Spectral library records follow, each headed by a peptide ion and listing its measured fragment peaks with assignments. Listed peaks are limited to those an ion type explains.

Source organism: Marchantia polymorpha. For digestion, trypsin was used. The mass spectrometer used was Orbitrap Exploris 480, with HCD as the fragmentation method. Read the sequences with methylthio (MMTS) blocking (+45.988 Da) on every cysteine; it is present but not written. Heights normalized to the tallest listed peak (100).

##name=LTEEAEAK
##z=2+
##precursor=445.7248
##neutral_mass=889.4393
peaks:
129.102:58% <y1-H2O>
147.113:31% <y1>
187.144:70% <a2>
215.139:22% <b2>
218.149:38% <y2>
547.276:65% <y5>
676.314:70% <y6>
777.361:100% <y7>
Certainty: firm

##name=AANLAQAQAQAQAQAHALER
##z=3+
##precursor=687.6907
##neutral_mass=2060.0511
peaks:
143.081:37% <b2>
172.108:12% <internal-AQ-CO>
175.119:20% <y1>
186.087:15% <internal-AN>
200.103:64% <internal-AQ>
200.139:28% <internal-NL-CO>
228.134:39% <internal-NL>
257.124:100% <b3>
271.139:26% <internal-AQA>
299.171:24% <internal-ANL>
304.161:12% <y2>
328.161:25% <internal-QAQ>
342.213:26% <a4>
353.181:13% <b4-NH3>
370.208:30% <b4>
399.197:24% <internal-AQAQ>
417.245:15% <y3>
424.218:14% <b5-NH3>
441.244:14% <b5>
488.282:30% <y4>
603.306:11% <y11-NH3++>
625.340:36% <y5>
647.335:27% <y12++>
696.378:31% <y6>
702.359:12% <y13-H2O++>
702.855:18% <y13-NH3++>
711.365:16% <y13++>
746.883:28% <y14++>
801.907:15% <y15-H2O++>
802.404:25% <y15-NH3++>
824.435:38% <y7>
846.429:22% <y16++>
895.473:57% <y8>
1006.504:11% <y9-NH3>
1023.531:49% <y9>
1094.568:70% <y10>
1205.603:11% <y11-NH3>
1222.627:36% <y11>
1293.663:37% <y12>
1421.720:11% <y13>
Certainty: firm

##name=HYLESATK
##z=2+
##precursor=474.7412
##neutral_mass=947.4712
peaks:
129.102:100% <y1-H2O>
130.086:68% <y1-NH3>
136.075:12% <imm Y>
147.113:61% <y1>
159.076:6% <internal-SA>
215.138:13% <internal-LE-CO>
217.080:5% <internal-ES>
230.150:10% <y2-H2O>
243.134:12% <internal-LE>
248.160:26% <y2>
249.160:11% <internal-YL-CO>
273.134:61% <a2>
277.155:11% <internal-YL>
301.129:79% <b2>
319.197:10% <y3>
396.202:22% <b3-H2O>
406.200:6% <internal-YLE>
406.229:29% <y4>
414.213:7% <b3>
465.737:10% <p-H2O++>
525.247:7% <b4-H2O>
535.271:15% <y5>
543.254:15% <b4>
612.278:16% <b5-H2O>
630.288:10% <b5>
630.347:10% <y6-H2O>
648.356:37% <y6>
683.316:13% <b6-H2O>
701.325:10% <b6>
811.416:44% <y7>
Certainty: firm

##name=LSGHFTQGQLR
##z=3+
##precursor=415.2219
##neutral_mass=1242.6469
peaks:
120.080:16% <imm F>
158.092:6% <y1-NH3>
167.092:13% <internal-GH-CO>
173.128:13% <a2>
175.119:28% <y1>
186.087:5% <internal-QG>
195.087:30% <internal-GH>
201.123:4% <b2>
257.139:11% <internal-HF-CO>
264.108:25% <internal-SGH-H2O>
271.176:6% <y2-NH3>
282.119:72% <internal-SGH>
285.134:18% <internal-HF>
288.202:11% <y2>
342.155:10% <internal-GHF>
367.208:5% <a4>
395.202:4% <b4>
399.233:4% <y3-NH3>
429.187:15% <internal-SGHF>
456.255:5% <y4-NH3>
473.282:50% <y4>
484.755:8% <y8-H2O++>
485.251:9% <y8-NH3++>
493.760:34% <y8++>
513.759:4% <y9-NH3++>
522.272:6% <y9++>
556.781:9% <y10-H2O++>
557.279:10% <y10-NH3++>
565.787:21% <y10++>
584.313:16% <y5-NH3>
601.340:31% <y5>
684.379:8% <y6-H2O>
685.361:11% <y6-NH3>
702.387:88% <y6>
831.445:9% <y7-H2O>
832.431:19% <y7-NH3>
849.455:100% <y7>
Certainty: firm

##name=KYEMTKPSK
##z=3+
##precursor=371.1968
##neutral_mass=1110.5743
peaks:
129.102:100% <y1-H2O>
130.086:17% <y1-NH3>
136.076:37% <imm Y>
147.113:19% <y1>
166.102:7% <y3++>
185.092:5% <internal-PS>
216.134:6% <y2-H2O>
230.150:9% <y4++>
234.144:28% <y2>
265.118:21% <internal-YE-CO>
275.139:7% <b2-NH3>
293.113:9% <internal-YE>
313.186:7% <y3-H2O>
331.197:40% <y3>
361.192:4% <internal-MTK>
365.523:14% <p-NH3+++>
401.709:4% <y7-H2O++>
404.181:12% <b3-NH3>
459.293:5% <y4>
492.246:9% <y8++>
535.220:4% <b4-NH3>
560.341:4% <y5>
691.379:14% <y6>
820.419:5% <y7>
Certainty: firm